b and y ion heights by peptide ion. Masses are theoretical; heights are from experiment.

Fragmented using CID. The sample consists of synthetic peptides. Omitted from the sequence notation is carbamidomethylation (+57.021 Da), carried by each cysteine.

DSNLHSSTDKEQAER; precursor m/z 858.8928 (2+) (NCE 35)
317.109=4 b3
375.199=3 y3
430.193=5 b4
503.257=11 y4
567.252=26 b5
632.300=11 y5
644.300=37 y11++
654.284=17 b6
700.842=13 y12++
741.316=9 b7
757.863=13 y13++
760.395=71 y6
801.379=100 y14++
842.364=14 b8
875.422=14 y7
957.391=28 b9
976.469=17 y8
1063.501=46 y9
1085.486=4 b10
1150.533=95 y10
1214.528=2 b11
1287.592=38 y11
1342.587=3 b12
1542.667=5 b14

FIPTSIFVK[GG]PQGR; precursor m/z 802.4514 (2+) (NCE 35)
261.160=2 b2
457.252=40 y4
459.260=2 b4
473.267=1 y7++
529.809=1 y8++
546.292=3 b5
573.325=3 y9++
623.849=1 y10++
659.376=6 b6
672.375=100 y11++
699.390=20 y5
715.396=1 b12++
728.917=2 y12++
798.458=2 y6
905.513=7 b8
945.526=23 y7
1058.611=4 y8
1145.643=4 y9
1147.651=17 b9
1246.690=1 y10
1343.743=5 y11

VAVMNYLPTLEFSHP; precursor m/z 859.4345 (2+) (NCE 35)
253.130=2 y2
340.162=3 y3
401.222=1 b4
487.230=4 y4
515.265=3 b5
602.306=1 y10++
616.273=10 y5
659.327=3 y11++
678.328=11 b6
724.848=9 y12++
729.357=6 y6
774.382=37 y13++
791.412=26 b7
809.900=3 y14++
830.404=14 y7
927.457=100 y8
989.512=4 b9
1040.541=42 y9
1102.597=6 b10
1203.604=11 y10
1231.639=5 b11
1317.647=12 y11
1378.708=4 b12
1448.688=7 y12
1465.740=4 b13

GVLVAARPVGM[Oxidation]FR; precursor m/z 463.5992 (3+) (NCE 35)
157.097=7 b2
175.119=6 y1
235.115=1 y3++
270.181=24 b3
313.160=2 y5++
322.187=4 y2
334.216=18 b7++
361.686=12 y6++
369.250=26 b4
382.742=5 b8++
432.277=4 b9++
439.737=9 y7++
440.287=24 b5
475.255=55 y8++
510.774=96 y9++
511.324=82 b6
526.244=4 y4
534.305=5 b11++
560.308=73 y10++
607.839=4 b12++
616.850=100 y11++
625.313=2 y5
666.384=4 y12++
667.425=5 b7
722.365=14 y6

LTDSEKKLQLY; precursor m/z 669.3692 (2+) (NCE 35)
215.139=10 b2
295.165=23 y2
330.166=9 b3
396.753=5 y6++
401.719=1 b7++
417.198=9 b4
423.224=6 y3
458.261=7 b8++
504.790=53 y8++
522.290=23 b9++
536.308=4 y4
546.241=16 b5
562.303=84 y9++
578.832=100 b10++
612.827=70 y10++
674.336=5 b6
792.498=41 y6
802.430=17 b7
915.515=27 b8
921.540=10 y7
1008.572=19 y8
1043.573=48 b9
1123.599=21 y9
1156.657=2 b10
1224.647=1 y10

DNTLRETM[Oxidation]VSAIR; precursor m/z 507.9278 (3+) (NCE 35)
175.119=5 y1
223.640=1 y4++
230.077=18 b2
273.174=4 y5++
288.203=7 y2
300.659=2 b5++
331.125=9 b3
346.692=26 y6++
359.240=22 y3
365.180=5 b6++
397.215=11 y7++
415.704=14 b7++
444.209=7 b4
446.272=55 y4
461.737=5 y8++
489.221=54 b8++
538.756=22 b9++
539.787=42 y9++
545.341=48 y5
582.272=18 b10++
596.329=64 y10++
600.310=7 b5
617.790=4 b11++
646.853=100 y11++
674.332=5 b12++
692.376=12 y6
703.875=7 y12++
729.353=4 b6
830.400=5 b7
977.436=2 b8

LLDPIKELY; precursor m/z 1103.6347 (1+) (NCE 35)
439.255=3 b4
552.303=28 y4
665.387=2 y5
680.434=8 b6
762.440=71 y6
809.477=35 b7
877.467=11 y7
922.561=100 b8

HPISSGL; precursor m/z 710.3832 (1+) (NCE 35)
235.119=68 b2
276.155=10 y3
348.203=10 b3
363.187=12 y4
435.235=8 b4
476.271=60 y5
522.267=17 b5
573.324=100 y6
579.289=43 b6

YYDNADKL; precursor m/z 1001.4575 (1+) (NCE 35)
327.134=7 b2
375.224=11 y3
442.161=12 b3
446.261=9 y4
556.204=15 b4
560.304=44 y5
627.241=61 b5
675.331=31 y6
742.268=100 b6
838.394=5 y7
870.363=44 b7

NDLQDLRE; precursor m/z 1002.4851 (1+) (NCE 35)
304.162=1 y2
343.161=3 b3
417.246=37 y3
532.273=3 y4
586.247=2 b5
773.415=100 y6
855.432=9 b7

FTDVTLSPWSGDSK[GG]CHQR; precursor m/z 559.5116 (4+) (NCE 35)
249.123=4 b2
364.150=2 b3
396.844=2 y9+++
458.870=2 y10+++
463.219=3 b4
465.222=3 y6++
491.221=100 y11+++
520.232=31 y12+++
522.736=2 y7++
551.246=7 y8++
564.266=1 b5
591.609=6 y14+++
594.762=23 y9++
624.632=3 y15+++
644.956=2 b16+++
662.974=16 y16+++
677.350=8 b6
687.802=8 y10++
696.657=3 y17+++
736.328=52 y11++
764.383=6 b7
779.844=11 y12++
836.386=2 y13++
886.910=2 y14++

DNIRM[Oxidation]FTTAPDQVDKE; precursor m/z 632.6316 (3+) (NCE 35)
230.077=1 b2
245.629=2 y4++
276.155=6 y2
343.161=1 b3
391.182=11 y3
397.187=1 b6++
415.698=57 y7++
447.711=14 b7++
451.217=14 y8++
490.251=8 y4
498.234=10 b8++
499.262=3 b4
501.741=9 y9++
533.753=65 b9++
552.264=4 y10++
582.279=5 b10++
618.309=7 y5
646.298=2 b5
703.822=6 b12++
733.336=6 y6
753.356=23 b13++
777.367=8 y13++
793.366=4 b6
810.870=24 b14++
830.389=100 y7
833.909=6 y14++
874.917=30 b15++
890.930=1 y15++
894.414=5 b7
901.426=10 y8
995.461=7 b8
1002.474=11 y9
1066.499=20 b9
1103.521=1 y10

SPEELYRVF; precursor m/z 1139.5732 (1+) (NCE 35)
421.256=2 y3
443.177=6 b4
556.261=11 b5
584.319=5 y4
697.403=49 y5
719.325=9 b6
826.446=72 y6
875.426=100 b7
955.488=27 y7
974.494=47 b8
1052.541=6 y8